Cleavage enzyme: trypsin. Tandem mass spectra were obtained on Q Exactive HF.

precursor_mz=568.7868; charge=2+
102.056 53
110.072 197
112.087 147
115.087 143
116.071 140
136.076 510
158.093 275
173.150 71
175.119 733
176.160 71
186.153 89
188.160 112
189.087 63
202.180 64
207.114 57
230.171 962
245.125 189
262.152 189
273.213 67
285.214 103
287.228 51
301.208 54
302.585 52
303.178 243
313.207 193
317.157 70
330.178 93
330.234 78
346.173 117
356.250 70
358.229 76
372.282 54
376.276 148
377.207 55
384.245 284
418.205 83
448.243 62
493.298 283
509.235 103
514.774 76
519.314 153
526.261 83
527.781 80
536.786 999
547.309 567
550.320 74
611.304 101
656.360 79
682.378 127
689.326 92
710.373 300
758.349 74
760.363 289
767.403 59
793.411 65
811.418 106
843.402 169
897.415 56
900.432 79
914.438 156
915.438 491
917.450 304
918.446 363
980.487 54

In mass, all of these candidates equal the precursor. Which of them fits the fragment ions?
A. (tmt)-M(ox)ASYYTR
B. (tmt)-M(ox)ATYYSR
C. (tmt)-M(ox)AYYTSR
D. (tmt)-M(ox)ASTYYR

Candidate C: (tmt)-M(ox)AYYTSR. Count the b and y ions that match: 5 for A, 6 for B, 8 for C and 5 for D.

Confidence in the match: high, 99%
Fragment matches: 175.119 -> y(1), 262.152 -> y(2), 526.261 -> y(4), 689.326 -> y(5), 760.363 -> y(6), 377.207 -> b(1), 448.243 -> b(2), 611.304 -> b(3), 158.093 -> y(1)-NH3, 245.125 -> y(2)-NH3, 346.173 -> y(3)-NH3, 509.235 -> y(4)-NH3, 384.245 -> b(2)-CH4SO, 547.309 -> b(3)-CH4SO, 710.373 -> b(4)-CH4SO, 811.418 -> b(5)-CH4SO, 536.786 -> prec-CH4SO 2+, 112.087 -> R-NH3 immonium, 136.076 -> Y immonium, 230.171 -> whole tag